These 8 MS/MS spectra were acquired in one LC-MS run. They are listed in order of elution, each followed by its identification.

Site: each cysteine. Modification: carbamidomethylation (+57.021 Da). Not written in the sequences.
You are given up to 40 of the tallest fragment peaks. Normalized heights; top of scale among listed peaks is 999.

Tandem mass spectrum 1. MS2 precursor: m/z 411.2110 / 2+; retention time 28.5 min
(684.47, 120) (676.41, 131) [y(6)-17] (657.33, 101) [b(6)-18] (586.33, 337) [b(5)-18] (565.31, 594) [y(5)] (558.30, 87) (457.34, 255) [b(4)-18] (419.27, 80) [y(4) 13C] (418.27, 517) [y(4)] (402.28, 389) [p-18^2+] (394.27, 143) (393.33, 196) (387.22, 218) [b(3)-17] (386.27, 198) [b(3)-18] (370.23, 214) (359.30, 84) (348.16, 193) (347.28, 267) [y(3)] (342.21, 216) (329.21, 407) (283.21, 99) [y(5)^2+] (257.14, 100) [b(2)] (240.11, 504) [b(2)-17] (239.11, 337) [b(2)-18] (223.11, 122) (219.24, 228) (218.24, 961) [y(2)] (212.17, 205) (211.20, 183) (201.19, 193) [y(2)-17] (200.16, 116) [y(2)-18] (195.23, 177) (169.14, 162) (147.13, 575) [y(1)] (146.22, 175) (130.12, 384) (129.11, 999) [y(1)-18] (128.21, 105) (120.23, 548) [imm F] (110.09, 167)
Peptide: QQFAEAK - 99%
Modified residues: none | Chemical formula: C36H56N10O12 | Calculated mass: 820.4079 Da

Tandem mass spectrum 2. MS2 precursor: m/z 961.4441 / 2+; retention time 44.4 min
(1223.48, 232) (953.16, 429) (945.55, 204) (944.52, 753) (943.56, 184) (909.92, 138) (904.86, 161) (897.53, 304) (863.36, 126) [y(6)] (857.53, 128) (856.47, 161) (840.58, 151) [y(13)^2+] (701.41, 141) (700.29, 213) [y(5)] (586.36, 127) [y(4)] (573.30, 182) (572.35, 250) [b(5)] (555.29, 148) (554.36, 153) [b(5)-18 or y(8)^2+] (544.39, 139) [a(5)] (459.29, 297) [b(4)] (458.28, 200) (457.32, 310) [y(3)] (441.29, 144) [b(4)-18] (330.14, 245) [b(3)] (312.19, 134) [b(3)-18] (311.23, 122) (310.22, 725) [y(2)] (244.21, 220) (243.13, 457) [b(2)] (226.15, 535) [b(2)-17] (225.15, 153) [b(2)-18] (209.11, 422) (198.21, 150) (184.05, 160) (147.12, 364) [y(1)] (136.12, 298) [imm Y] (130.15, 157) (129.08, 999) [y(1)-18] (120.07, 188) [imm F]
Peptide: NKSEIKDDEYNEFYK - 99%
Modified residues: none | Chemical formula: C85H124N20O31 | Calculated mass: 1920.8741 Da

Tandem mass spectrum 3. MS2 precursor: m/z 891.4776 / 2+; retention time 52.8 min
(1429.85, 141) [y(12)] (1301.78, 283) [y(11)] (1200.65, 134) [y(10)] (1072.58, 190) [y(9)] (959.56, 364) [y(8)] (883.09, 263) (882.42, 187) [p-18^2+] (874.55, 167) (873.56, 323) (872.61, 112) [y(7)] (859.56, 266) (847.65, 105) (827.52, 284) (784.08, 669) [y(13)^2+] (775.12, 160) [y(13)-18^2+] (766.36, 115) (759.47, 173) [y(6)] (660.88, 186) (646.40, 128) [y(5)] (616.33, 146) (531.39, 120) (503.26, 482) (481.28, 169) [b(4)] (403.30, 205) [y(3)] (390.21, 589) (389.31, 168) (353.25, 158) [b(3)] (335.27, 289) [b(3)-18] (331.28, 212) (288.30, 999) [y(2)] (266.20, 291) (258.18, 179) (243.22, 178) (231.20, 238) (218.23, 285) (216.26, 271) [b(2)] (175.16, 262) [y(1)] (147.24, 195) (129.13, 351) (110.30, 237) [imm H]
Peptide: SKHQTQLSLLQDDIR - 99%
Modified residues: none | Chemical formula: C75H128N24O26 | Calculated mass: 1780.9432 Da

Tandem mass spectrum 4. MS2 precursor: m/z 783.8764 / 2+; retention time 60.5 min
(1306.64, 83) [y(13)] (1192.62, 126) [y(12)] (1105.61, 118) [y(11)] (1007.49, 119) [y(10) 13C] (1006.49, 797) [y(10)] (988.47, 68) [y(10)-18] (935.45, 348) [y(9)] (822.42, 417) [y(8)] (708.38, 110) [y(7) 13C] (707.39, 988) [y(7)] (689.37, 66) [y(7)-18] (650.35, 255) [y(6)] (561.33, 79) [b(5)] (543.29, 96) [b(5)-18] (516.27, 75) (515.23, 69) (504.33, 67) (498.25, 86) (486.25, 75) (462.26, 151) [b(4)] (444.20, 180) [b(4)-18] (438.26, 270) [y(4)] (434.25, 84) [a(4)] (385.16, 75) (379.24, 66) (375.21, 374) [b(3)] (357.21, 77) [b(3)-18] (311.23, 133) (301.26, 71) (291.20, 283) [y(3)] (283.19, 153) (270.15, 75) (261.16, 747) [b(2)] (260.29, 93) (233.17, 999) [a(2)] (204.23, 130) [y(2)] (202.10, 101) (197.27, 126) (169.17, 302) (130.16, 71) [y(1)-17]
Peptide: M(+15.99)LNSVALDGPDFSGK - 99%
Modified residues: oxidation on M1 | Chemical formula: C67H107N17O24S | Calculated mass: 1565.7396 Da | Organism: Salmonella phage

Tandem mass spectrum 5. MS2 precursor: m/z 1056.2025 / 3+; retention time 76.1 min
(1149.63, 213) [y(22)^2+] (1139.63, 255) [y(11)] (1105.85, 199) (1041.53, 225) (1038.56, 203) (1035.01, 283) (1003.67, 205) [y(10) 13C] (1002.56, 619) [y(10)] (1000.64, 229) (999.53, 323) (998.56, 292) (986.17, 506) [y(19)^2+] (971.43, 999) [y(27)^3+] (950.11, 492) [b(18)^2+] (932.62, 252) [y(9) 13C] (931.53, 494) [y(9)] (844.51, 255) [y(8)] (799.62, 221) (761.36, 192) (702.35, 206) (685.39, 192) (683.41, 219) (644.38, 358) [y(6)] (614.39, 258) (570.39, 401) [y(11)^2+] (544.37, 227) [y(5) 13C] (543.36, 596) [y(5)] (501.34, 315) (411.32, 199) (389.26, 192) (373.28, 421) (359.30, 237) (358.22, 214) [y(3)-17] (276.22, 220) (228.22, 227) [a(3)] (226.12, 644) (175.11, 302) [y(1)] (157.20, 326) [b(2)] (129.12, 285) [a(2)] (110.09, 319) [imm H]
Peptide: GVVPQM(+15.99)QLAQQGSLTAWSEHASTVTPALSR - 90%
Modified residues: oxidation on M6 | Chemical formula: C136H220N40O45S | Calculated mass: 3165.5877 Da

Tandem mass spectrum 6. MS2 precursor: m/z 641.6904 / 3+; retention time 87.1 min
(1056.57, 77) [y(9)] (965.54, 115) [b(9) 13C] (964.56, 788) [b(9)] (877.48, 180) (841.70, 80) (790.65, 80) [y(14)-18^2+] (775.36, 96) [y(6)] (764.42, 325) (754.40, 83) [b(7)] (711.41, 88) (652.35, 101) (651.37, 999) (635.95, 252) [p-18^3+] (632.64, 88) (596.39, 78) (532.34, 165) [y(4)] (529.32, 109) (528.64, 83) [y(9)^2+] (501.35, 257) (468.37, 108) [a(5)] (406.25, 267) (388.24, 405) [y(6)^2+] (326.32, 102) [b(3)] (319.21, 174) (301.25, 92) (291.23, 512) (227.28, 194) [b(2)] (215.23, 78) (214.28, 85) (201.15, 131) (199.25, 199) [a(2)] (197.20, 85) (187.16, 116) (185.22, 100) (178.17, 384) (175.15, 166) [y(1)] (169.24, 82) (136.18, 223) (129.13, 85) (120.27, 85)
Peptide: LIVVAEELPALNEPLM(+15.99)R - 99%
Modified residues: oxidation on M16 | Chemical formula: C86H147N21O26S | Calculated mass: 1922.0547 Da

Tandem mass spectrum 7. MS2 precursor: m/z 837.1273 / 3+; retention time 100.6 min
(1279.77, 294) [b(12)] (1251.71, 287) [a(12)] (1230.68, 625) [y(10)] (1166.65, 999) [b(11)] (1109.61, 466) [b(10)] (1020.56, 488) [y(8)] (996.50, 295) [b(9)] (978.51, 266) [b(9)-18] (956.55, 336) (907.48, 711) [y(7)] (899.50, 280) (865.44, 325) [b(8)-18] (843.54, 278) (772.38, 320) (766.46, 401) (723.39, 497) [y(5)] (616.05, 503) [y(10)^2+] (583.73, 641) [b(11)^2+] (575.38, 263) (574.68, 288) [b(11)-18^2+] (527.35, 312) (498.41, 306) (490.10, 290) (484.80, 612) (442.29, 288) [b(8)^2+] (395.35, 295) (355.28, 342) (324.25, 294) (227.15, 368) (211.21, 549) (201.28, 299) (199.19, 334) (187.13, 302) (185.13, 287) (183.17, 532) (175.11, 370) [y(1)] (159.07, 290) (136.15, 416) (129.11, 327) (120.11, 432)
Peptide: LEGRDPNTLIGLPLIALCQM(+15.99)LR - 90%
Modified residues: oxidation on M20 | Chemical formula: C109H189N31O32S2 | Calculated mass: 2508.3556 Da

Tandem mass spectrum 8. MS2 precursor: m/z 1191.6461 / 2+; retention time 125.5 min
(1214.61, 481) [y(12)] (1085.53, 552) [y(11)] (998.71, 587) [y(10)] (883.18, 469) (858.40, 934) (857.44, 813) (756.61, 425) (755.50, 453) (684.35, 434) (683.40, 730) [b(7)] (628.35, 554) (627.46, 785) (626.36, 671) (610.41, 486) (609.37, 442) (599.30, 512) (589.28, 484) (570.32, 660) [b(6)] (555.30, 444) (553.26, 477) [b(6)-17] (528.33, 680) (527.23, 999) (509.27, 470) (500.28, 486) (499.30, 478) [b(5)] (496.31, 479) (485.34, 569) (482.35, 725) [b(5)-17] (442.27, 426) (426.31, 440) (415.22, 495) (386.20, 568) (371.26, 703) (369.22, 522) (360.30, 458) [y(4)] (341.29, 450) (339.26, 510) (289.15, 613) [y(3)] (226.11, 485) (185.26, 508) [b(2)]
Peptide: IAQADALLMQLESPLESVLAAAK - 90%
Modified residues: none | Chemical formula: C105H180N26O34S | Calculated mass: 2381.2876 Da

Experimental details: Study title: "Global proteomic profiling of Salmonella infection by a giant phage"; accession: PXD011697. Sample: Salmonella phage SPN3US. The digest was prepared with trypsin. Instrument of acquisition: Orbitrap Fusion Lumos. Fragment m/z values are accurate only to about 0.5.